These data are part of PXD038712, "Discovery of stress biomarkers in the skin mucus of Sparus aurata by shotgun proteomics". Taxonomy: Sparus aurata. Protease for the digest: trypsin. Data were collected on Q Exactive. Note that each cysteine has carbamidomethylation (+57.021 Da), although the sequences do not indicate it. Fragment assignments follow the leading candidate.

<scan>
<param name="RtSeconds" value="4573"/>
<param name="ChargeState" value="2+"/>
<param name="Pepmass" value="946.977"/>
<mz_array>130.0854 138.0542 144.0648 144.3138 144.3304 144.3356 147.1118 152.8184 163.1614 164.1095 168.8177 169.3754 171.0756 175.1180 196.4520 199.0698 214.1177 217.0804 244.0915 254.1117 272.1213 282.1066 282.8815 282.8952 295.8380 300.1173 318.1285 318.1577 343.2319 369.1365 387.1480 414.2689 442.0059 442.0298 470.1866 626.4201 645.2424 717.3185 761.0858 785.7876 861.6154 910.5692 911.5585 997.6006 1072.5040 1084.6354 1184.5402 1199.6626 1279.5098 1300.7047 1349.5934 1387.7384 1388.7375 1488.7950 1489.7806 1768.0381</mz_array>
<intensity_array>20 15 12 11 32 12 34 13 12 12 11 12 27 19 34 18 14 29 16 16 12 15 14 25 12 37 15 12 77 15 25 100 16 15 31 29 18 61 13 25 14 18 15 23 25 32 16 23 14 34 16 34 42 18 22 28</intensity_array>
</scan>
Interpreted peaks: 130.0854 y1-NH3, 147.1118 y1, 199.0698 b2-H2O, 217.0804 b2, 300.1173 b3-H2O, 318.1285 b3, 343.2319 y3, 387.1480 b4-H2O, 414.2689 y4, 626.4201 y6, 910.5692 y9, 997.6006 y10, 1084.6354 y11, 1199.6626 y12, 1300.7047 y13, 1387.7384 y14, 1388.7375 y14 M+1, 1488.7950 y15
Possible identities:
* DTTSTSTDSSGNILVAPVK - 99%
Chemical formula: C78H133N21O33 | Calculated mass: 1891.9375 Da | Bond coverage: 13 of 18 | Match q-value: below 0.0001 | From protein: Snf2-related CREBBP activator protein (srcap, A0A671WMP2) | Residues: 1918-1936 | Neutral mass: 1891.939 Da